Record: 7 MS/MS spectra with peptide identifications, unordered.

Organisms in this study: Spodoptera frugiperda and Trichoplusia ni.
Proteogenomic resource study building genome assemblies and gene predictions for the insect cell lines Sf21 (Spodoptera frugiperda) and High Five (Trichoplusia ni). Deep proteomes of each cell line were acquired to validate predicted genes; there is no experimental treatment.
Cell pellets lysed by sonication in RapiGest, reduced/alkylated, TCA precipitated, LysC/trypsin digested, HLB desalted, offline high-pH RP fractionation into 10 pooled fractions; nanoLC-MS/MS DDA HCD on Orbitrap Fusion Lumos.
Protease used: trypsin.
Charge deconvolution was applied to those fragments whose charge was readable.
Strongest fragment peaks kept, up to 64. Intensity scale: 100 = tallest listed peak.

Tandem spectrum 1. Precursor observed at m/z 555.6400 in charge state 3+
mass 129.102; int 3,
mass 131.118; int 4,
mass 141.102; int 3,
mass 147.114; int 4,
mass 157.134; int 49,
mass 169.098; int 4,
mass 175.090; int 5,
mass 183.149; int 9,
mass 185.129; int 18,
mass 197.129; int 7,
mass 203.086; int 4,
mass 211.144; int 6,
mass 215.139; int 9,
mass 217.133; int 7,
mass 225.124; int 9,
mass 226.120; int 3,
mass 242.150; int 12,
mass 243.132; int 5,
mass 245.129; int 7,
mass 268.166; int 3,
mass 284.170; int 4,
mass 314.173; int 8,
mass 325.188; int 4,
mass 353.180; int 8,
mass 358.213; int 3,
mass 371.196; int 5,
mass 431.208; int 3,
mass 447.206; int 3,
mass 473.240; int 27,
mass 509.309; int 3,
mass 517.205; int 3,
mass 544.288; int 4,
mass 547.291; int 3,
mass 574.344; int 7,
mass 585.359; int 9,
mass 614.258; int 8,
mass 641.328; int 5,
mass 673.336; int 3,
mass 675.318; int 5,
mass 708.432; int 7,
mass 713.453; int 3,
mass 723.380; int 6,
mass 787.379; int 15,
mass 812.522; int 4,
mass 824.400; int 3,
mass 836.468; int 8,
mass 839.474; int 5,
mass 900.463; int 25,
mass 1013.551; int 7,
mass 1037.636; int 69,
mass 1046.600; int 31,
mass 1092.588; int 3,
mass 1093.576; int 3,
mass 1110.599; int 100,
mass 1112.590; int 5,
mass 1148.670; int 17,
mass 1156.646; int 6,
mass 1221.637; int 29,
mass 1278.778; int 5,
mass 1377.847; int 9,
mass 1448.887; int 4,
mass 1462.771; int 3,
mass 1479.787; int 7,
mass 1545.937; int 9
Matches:
1. AIELQPILNELM[Oxidation]HK 99%
Intensity explained: 59%; Cleavages seen: 11 of 13; From protein: Glutathione synthetase (LOC113494305, A0A7E5VJC9); Neutral mass: 1663.898 Da; Order not fixed by the main ion series: A1-I2, L4-Q5
Fragment ions:
mass 129.102; int 3; id y1-H2O+,
mass 131.118; int 4; id unknown,
mass 141.102; int 3; id unknown,
mass 147.114; int 4; id y1+,
mass 157.134; int 49; id a2+,
mass 169.098; int 4; id unknown,
mass 175.090; int 5; id unknown,
mass 183.149; int 9; id int(PI-CO),
mass 185.129; int 18; id b2+,
mass 197.129; int 7; id unknown,
mass 203.086; int 4; id unknown,
mass 211.144; int 6; id int(PI),
mass 215.139; int 9; id int(IE-CO),
mass 217.133; int 7; id unknown,
mass 225.124; int 9; id int(IE-H2O),
mass 226.120; int 3; id int(QP),
mass 242.150; int 12; id int(LQ),
mass 243.132; int 5; id int(IE),
mass 245.129; int 7; id unknown,
mass 268.166; int 3; id unknown,
mass 284.170; int 4; id y2+,
mass 314.173; int 8; id b3+,
mass 325.188; int 4; id unknown,
mass 353.180; int 8; id int(ELQ-H2O),
mass 358.213; int 3; id unknown,
mass 371.196; int 5; id int(ELQ),
mass 431.208; int 3; id y3+,
mass 447.206; int 3; id unknown,
mass 473.240; int 27; id unknown,
mass 509.309; int 3; id unknown,
mass 517.205; int 3; id unknown,
mass 544.288; int 4; id y4+,
mass 547.291; int 3; id y9-NH3++,
mass 574.344; int 7; id unknown,
mass 585.359; int 9; id unknown,
mass 614.258; int 8; id unknown,
mass 641.328; int 5; id unknown,
mass 673.336; int 3; id y5+,
mass 675.318; int 5; id unknown,
mass 708.432; int 7; id unknown,
mass 713.453; int 3; id unknown,
mass 723.380; int 6; id y6-CH4SO+,
mass 787.379; int 15; id y6+,
mass 812.522; int 4; id unknown,
mass 824.400; int 3; id unknown,
mass 836.468; int 8; id y7-CH4SO+,
mass 839.474; int 5; id unknown,
mass 900.463; int 25; id y7+,
mass 1013.551; int 7; id y8+,
mass 1037.636; int 69; id unknown,
mass 1046.600; int 31; id y9-CH4SO+,
mass 1092.588; int 3; id y9-H2O+,
mass 1093.576; int 3; id y9-NH3+,
mass 1110.599; int 100; id y9+,
mass 1112.590; int 5; id unknown,
mass 1148.670; int 17; id unknown,
mass 1156.646; int 6; id unknown,
mass 1221.637; int 29; id y10-NH3+,
mass 1278.778; int 5; id unknown,
mass 1377.847; int 9; id unknown,
mass 1448.887; int 4; id unknown,
mass 1462.771; int 3; id y12-H2O+,
mass 1479.787; int 7; id unknown,
mass 1545.937; int 9; id unknown

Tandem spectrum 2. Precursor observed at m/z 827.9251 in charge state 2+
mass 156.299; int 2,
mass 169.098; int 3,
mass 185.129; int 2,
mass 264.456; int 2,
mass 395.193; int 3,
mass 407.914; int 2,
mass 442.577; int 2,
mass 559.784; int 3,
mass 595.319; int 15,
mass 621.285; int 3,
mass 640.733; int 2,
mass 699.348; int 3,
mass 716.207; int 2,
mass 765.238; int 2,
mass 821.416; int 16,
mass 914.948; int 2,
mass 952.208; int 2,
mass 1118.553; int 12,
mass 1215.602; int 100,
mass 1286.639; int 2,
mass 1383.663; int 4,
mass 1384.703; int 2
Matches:
1. ALSPAPPAEPEPPPER 90%
Intensity explained: 85%; Cleavages seen: 6 of 15; From protein: Probable ribonuclease ZC3H12C (LOC113507666, A0A7E5WZQ5); Neutral mass: 1653.836 Da; Order not fixed by the main ion series: A1-L2, S3-P4, P7-E9, P10-E11, P12-R16
Fragment ions:
mass 156.299; int 2; id unknown,
mass 169.098; int 3; id int(PA),
mass 185.129; int 2; id b2+,
mass 264.456; int 2; id unknown,
mass 395.193; int 3; id int(PPAE),
mass 407.914; int 2; id unknown,
mass 442.577; int 2; id unknown,
mass 559.784; int 3; id y10++,
mass 595.319; int 15; id y5+,
mass 621.285; int 3; id int(PPAEPE),
mass 640.733; int 2; id unknown,
mass 699.348; int 3; id unknown,
mass 716.207; int 2; id unknown,
mass 765.238; int 2; id unknown,
mass 821.416; int 16; id y7+,
mass 914.948; int 2; id unknown,
mass 952.208; int 2; id unknown,
mass 1118.553; int 12; id y10+,
mass 1215.602; int 100; id y11+,
mass 1286.639; int 2; id y12+,
mass 1383.663; int 4; id unknown,
mass 1384.703; int 2; id unknown

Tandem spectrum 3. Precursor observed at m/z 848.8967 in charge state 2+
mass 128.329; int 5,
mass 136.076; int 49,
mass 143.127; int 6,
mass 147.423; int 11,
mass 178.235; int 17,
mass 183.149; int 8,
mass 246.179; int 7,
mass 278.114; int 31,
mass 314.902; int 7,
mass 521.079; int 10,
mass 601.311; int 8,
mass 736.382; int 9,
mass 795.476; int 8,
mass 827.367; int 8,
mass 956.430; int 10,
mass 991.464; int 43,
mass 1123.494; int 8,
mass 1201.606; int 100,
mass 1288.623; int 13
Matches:
1. GGYMSPLAQNTSEDVK 90%
Intensity explained: 70%; Cleavages seen: 5 of 15; From protein: BMP and activin membrane-bound inhibitor homolog isoform X1 (LOC113499106, A0A7E5W3S5); Neutral mass: 1695.779 Da; Order not fixed by the main ion series: G1-Y3, P6-L7, A8-D14, V15-K16
Fragment ions:
mass 128.329; int 5; id unknown,
mass 136.076; int 49; id imm Y,
mass 143.127; int 6; id unknown,
mass 147.423; int 11; id unknown,
mass 178.235; int 17; id unknown,
mass 183.149; int 8; id unknown,
mass 246.179; int 7; id y2+,
mass 278.114; int 31; id b3+,
mass 314.902; int 7; id unknown,
mass 521.079; int 10; id unknown,
mass 601.311; int 8; id y11++,
mass 736.382; int 9; id unknown,
mass 795.476; int 8; id unknown,
mass 827.367; int 8; id unknown,
mass 956.430; int 10; id unknown,
mass 991.464; int 43; id y9+,
mass 1123.494; int 8; id unknown,
mass 1201.606; int 100; id y11+,
mass 1288.623; int 13; id y12+

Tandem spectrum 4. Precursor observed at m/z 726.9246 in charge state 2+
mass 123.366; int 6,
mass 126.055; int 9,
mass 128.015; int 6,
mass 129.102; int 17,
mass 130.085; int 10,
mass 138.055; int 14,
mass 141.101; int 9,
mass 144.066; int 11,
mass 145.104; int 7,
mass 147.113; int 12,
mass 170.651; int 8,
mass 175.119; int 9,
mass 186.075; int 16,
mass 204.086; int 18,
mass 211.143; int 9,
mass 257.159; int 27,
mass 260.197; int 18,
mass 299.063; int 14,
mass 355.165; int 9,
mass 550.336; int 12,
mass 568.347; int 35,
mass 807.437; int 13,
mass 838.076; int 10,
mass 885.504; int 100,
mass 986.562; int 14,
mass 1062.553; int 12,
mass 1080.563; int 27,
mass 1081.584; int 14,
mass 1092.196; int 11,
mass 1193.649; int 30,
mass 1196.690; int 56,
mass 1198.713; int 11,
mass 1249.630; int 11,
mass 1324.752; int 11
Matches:
1. KGAPLTPEQASILK 99%
Intensity explained: 67%; Cleavages seen: 7 of 13; From protein: Ribosome assembly factor mrt4 (LOC113496324, A0A7E5VSL1); Neutral mass: 1451.835 Da; Order not fixed by the main ion series: G2-A3, P4-L5, P7-S11
Fragment ions:
mass 123.366; int 6; id unknown,
mass 126.055; int 9; id unknown,
mass 128.015; int 6; id unknown,
mass 129.102; int 17; id y1-H2O+,
mass 130.085; int 10; id y1-NH3+,
mass 138.055; int 14; id unknown,
mass 141.101; int 9; id unknown,
mass 144.066; int 11; id unknown,
mass 145.104; int 7; id unknown,
mass 147.113; int 12; id y1+,
mass 170.651; int 8; id unknown,
mass 175.119; int 9; id unknown,
mass 186.075; int 16; id unknown,
mass 204.086; int 18; id unknown,
mass 211.143; int 9; id int(PL),
mass 257.159; int 27; id b3+,
mass 260.197; int 18; id y2+,
mass 299.063; int 14; id unknown,
mass 355.165; int 9; id int(PEQ),
mass 550.336; int 12; id b6-H2O+,
mass 568.347; int 35; id b6+,
mass 807.437; int 13; id unknown,
mass 838.076; int 10; id unknown,
mass 885.504; int 100; id y8+,
mass 986.562; int 14; id y9+,
mass 1062.553; int 12; id b11-H2O+,
mass 1080.563; int 27; id b11+,
mass 1081.584; int 14; id unknown,
mass 1092.196; int 11; id unknown,
mass 1193.649; int 30; id b12+,
mass 1196.690; int 56; id y11+,
mass 1198.713; int 11; id unknown,
mass 1249.630; int 11; id unknown,
mass 1324.752; int 11; id y13+

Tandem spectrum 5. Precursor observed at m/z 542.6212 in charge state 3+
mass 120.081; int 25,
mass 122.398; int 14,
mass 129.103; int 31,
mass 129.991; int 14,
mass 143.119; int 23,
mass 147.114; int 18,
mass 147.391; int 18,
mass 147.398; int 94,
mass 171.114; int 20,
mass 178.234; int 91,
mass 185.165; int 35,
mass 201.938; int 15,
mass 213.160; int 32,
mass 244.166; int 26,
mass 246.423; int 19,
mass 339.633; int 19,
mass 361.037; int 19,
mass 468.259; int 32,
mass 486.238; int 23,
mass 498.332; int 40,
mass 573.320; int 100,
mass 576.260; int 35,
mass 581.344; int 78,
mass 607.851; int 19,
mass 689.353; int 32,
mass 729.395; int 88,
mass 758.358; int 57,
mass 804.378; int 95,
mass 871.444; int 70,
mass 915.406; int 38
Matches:
1. KNQPLLQDIENGEK 90%
Intensity explained: 29%; Cleavages seen: 6 of 13; Neutral mass: 1624.842 Da; Order not fixed by the main ion series: K1-P4, L6-Q7, E10-E13
Fragment ions:
mass 120.081; int 25; id unknown,
mass 122.398; int 14; id unknown,
mass 129.103; int 31; id y1-H2O+,
mass 129.991; int 14; id unknown,
mass 143.119; int 23; id unknown,
mass 147.114; int 18; id y1+,
mass 147.391; int 18; id unknown,
mass 147.398; int 94; id unknown,
mass 171.114; int 20; id unknown,
mass 178.234; int 91; id unknown,
mass 185.165; int 35; id unknown,
mass 201.938; int 15; id unknown,
mass 213.160; int 32; id unknown,
mass 244.166; int 26; id unknown,
mass 246.423; int 19; id unknown,
mass 339.633; int 19; id unknown,
mass 361.037; int 19; id unknown,
mass 468.259; int 32; id b4+,
mass 486.238; int 23; id unknown,
mass 498.332; int 40; id unknown,
mass 573.320; int 100; id unknown,
mass 576.260; int 35; id y5+,
mass 581.344; int 78; id b5+,
mass 607.851; int 19; id unknown,
mass 689.353; int 32; id y6+,
mass 729.395; int 88; id unknown,
mass 758.358; int 57; id unknown,
mass 804.378; int 95; id y7+,
mass 871.444; int 70; id unknown,
mass 915.406; int 38; id y8-NH3+

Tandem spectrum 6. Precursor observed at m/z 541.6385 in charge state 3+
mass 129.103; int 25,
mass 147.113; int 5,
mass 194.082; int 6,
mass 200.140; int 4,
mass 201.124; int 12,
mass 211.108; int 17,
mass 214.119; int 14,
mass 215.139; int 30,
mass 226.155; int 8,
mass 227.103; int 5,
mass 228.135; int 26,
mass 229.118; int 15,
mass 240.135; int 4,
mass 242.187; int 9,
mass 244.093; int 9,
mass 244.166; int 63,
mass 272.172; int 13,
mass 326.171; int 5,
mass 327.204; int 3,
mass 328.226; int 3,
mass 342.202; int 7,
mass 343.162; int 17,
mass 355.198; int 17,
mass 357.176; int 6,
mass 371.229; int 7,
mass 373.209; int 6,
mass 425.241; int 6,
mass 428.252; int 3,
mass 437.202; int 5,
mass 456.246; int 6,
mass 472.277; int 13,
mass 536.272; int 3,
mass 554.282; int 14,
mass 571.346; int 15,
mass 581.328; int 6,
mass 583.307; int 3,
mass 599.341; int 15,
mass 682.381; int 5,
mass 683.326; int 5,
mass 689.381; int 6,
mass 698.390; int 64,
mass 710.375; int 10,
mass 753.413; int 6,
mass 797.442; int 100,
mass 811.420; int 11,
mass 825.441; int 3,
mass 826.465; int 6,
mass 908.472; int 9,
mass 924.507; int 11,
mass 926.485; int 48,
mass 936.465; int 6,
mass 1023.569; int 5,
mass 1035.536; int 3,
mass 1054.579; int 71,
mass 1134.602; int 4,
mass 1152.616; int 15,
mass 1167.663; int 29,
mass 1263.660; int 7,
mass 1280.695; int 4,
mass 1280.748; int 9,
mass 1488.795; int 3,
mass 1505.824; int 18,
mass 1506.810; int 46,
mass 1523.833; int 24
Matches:
1. VQDIIKEPEVVEPK 99%
Intensity explained: 80%; Cleavages seen: 12 of 13; From protein: Nesprin-1-like isoform X1 (LOC113497210, A0A7E5VVT2); Neutral mass: 1621.894 Da; Order not fixed by the main ion series: P8-E9
Fragment ions:
mass 129.103; int 25; id y1-H2O+,
mass 147.113; int 5; id y1+,
mass 194.082; int 6; id unknown,
mass 200.140; int 4; id a2+,
mass 201.124; int 12; id int(DI-CO),
mass 211.108; int 17; id b2-NH3+,
mass 214.119; int 14; id unknown,
mass 215.139; int 30; id unknown,
mass 226.155; int 8; id y2-H2O+,
mass 227.103; int 5; id int(EP),
mass 228.135; int 26; id b2+,
mass 229.118; int 15; id int(DI),
mass 240.135; int 4; id unknown,
mass 242.187; int 9; id int(IK),
mass 244.093; int 9; id int(QD),
mass 244.166; int 63; id y2+,
mass 272.172; int 13; id unknown,
mass 326.171; int 5; id int(PEV),
mass 327.204; int 3; id unknown,
mass 328.226; int 3; id unknown,
mass 342.202; int 7; id int(DII),
mass 343.162; int 17; id b3+,
mass 355.198; int 17; id y3-H2O+,
mass 357.176; int 6; id int(QDI),
mass 371.229; int 7; id int(IKE),
mass 373.209; int 6; id y3+,
mass 425.241; int 6; id int(PEVV),
mass 428.252; int 3; id a4+,
mass 437.202; int 5; id unknown,
mass 456.246; int 6; id b4+,
mass 472.277; int 13; id y4+,
mass 536.272; int 3; id unknown,
mass 554.282; int 14; id int(PEVVE),
mass 571.346; int 15; id y5+,
mass 581.328; int 6; id unknown,
mass 583.307; int 3; id unknown,
mass 599.341; int 15; id unknown,
mass 682.381; int 5; id y6-H2O+,
mass 683.326; int 5; id unknown,
mass 689.381; int 6; id y12-H2O++,
mass 698.390; int 64; id y12++,
mass 710.375; int 10; id unknown,
mass 753.413; int 6; id y13-H2O++,
mass 797.442; int 100; id y7+,
mass 811.420; int 11; id unknown,
mass 825.441; int 3; id unknown,
mass 826.465; int 6; id b7+,
mass 908.472; int 9; id y8-H2O+,
mass 924.507; int 11; id unknown,
mass 926.485; int 48; id y8+,
mass 936.465; int 6; id unknown,
mass 1023.569; int 5; id unknown,
mass 1035.536; int 3; id b9-NH3+,
mass 1054.579; int 71; id y9+,
mass 1134.602; int 4; id b10-NH3+,
mass 1152.616; int 15; id unknown,
mass 1167.663; int 29; id y10+,
mass 1263.660; int 7; id unknown,
mass 1280.695; int 4; id unknown,
mass 1280.748; int 9; id y11+,
mass 1488.795; int 3; id unknown,
mass 1505.824; int 18; id y13-H2O+,
mass 1506.810; int 46; id y13-NH3+,
mass 1523.833; int 24; id y13+

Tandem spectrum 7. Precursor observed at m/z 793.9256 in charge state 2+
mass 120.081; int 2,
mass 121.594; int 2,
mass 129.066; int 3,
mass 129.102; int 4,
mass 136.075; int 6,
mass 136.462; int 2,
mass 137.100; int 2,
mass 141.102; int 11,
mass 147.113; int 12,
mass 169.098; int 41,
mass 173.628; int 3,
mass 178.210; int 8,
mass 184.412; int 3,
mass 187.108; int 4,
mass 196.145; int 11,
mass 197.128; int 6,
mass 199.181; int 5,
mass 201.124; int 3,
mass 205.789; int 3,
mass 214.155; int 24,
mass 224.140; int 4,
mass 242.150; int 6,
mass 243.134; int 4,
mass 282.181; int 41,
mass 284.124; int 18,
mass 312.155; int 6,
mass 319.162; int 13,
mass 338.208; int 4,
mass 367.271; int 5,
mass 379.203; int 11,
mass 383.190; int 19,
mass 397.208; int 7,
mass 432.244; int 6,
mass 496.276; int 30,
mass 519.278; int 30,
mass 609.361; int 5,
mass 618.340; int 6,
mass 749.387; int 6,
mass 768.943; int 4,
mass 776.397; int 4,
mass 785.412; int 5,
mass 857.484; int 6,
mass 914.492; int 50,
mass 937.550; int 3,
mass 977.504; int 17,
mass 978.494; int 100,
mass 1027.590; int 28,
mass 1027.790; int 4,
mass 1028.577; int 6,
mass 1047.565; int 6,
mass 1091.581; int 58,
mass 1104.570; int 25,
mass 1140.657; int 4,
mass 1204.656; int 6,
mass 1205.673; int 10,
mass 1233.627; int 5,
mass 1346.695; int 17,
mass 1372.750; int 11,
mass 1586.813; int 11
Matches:
1. VDPALIGGM[Oxidation]VVSIGDK 99%
Intensity explained: 65%; Cleavages seen: 10 of 15; From protein: Oligomycin sensitivity conferral protein (LOC113498303, A0A7E5W0L8); Neutral mass: 1585.837 Da; Order not fixed by the main ion series: V1-D2, G7-V10, G14-D15
Fragment ions:
mass 120.081; int 2; id unknown,
mass 121.594; int 2; id unknown,
mass 129.066; int 3; id unknown,
mass 129.102; int 4; id y1-H2O+,
mass 136.075; int 6; id unknown,
mass 136.462; int 2; id unknown,
mass 137.100; int 2; id unknown,
mass 141.102; int 11; id int(PA-CO),
mass 147.113; int 12; id y1+,
mass 169.098; int 41; id int(PA),
mass 173.628; int 3; id unknown,
mass 178.210; int 8; id unknown,
mass 184.412; int 3; id unknown,
mass 187.108; int 4; id a2+,
mass 196.145; int 11; id unknown,
mass 197.128; int 6; id unknown,
mass 199.181; int 5; id unknown,
mass 201.124; int 3; id int(SI),
mass 205.789; int 3; id unknown,
mass 214.155; int 24; id unknown,
mass 224.140; int 4; id unknown,
mass 242.150; int 6; id unknown,
mass 243.134; int 4; id unknown,
mass 282.181; int 41; id int(PAL),
mass 284.124; int 18; id int(DPA),
mass 312.155; int 6; id b3+,
mass 319.162; int 13; id y3+,
mass 338.208; int 4; id unknown,
mass 367.271; int 5; id unknown,
mass 379.203; int 11; id unknown,
mass 383.190; int 19; id b4+,
mass 397.208; int 7; id int(DPAL),
mass 432.244; int 6; id y4+,
mass 496.276; int 30; id b5+,
mass 519.278; int 30; id y5+,
mass 609.361; int 5; id b6+,
mass 618.340; int 6; id y6+,
mass 749.387; int 6; id unknown,
mass 768.943; int 4; id unknown,
mass 776.397; int 4; id unknown,
mass 785.412; int 5; id precursor-NH3++,
mass 857.484; int 6; id unknown,
mass 914.492; int 50; id y10-CH4SO+,
mass 937.550; int 3; id unknown,
mass 977.504; int 17; id unknown,
mass 978.494; int 100; id y10+,
mass 1027.590; int 28; id unknown,
mass 1027.790; int 4; id unknown,
mass 1028.577; int 6; id unknown,
mass 1047.565; int 6; id unknown,
mass 1091.581; int 58; id y11+,
mass 1104.570; int 25; id unknown,
mass 1140.657; int 4; id y12-CH4SO+,
mass 1204.656; int 6; id y12+,
mass 1205.673; int 10; id unknown,
mass 1233.627; int 5; id unknown,
mass 1346.695; int 17; id unknown,
mass 1372.750; int 11; id y14+,
mass 1586.813; int 11; id unknown